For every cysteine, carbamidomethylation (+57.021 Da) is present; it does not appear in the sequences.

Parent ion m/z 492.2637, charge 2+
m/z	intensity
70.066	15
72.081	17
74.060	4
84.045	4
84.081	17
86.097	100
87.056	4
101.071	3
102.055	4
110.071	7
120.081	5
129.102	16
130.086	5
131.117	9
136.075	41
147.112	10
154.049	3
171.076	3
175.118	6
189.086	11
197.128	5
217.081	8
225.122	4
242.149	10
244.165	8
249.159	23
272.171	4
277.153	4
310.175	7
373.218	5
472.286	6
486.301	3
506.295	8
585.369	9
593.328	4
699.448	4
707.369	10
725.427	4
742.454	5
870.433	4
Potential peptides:
#1 LYNSPVYK	firm, 99%
Molecular formula: C47H70N10O13
Calculated mass: 982.5124 Da
Precursor mass error: +0.5 ppm
Share of listed intensity explained: 69%
Bond coverage: 6 of 7
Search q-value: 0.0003
Source protein: Uncharacterized protein (A0A671Y5V6)
Protein's organism: Sparus aurata
Residues whose order the peaks leave open: P5-V6
Peak identities:
70.066	15	Imm-P
72.081	17	Imm-V
74.060	4	?
84.045	4	?
84.081	17	Imm-K-NH3
86.097	100	Imm-L/I
87.056	4	Imm-N
101.071	3	?
102.055	4	?
110.071	7	?
120.081	5	?
129.102	16	y1-H2O
130.086	5	y1-NH3
131.117	9	?
136.075	41	Imm-Y
147.112	10	y1
154.049	3	?
171.076	3	?
175.118	6	?
189.086	11	?
197.128	5	int. PV
217.081	8	?
225.122	4	?
242.149	10	?
244.165	8	?
249.159	23	a2
272.171	4	?
277.153	4	b2
310.175	7	y2
373.218	5	?
472.286	6	?
486.301	3	?
506.295	8	y4
585.369	9	?
593.328	4	y5
699.448	4	?
707.369	10	y6
725.427	4	?
742.454	5	?
870.433	4	y7

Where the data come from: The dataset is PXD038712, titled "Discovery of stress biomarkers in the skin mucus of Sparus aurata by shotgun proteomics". The material is from Sparus aurata. Experimental condition: material: skin mucus; treatment: hypoxia. Digestion protease: trypsin. Recorded on Q Exactive.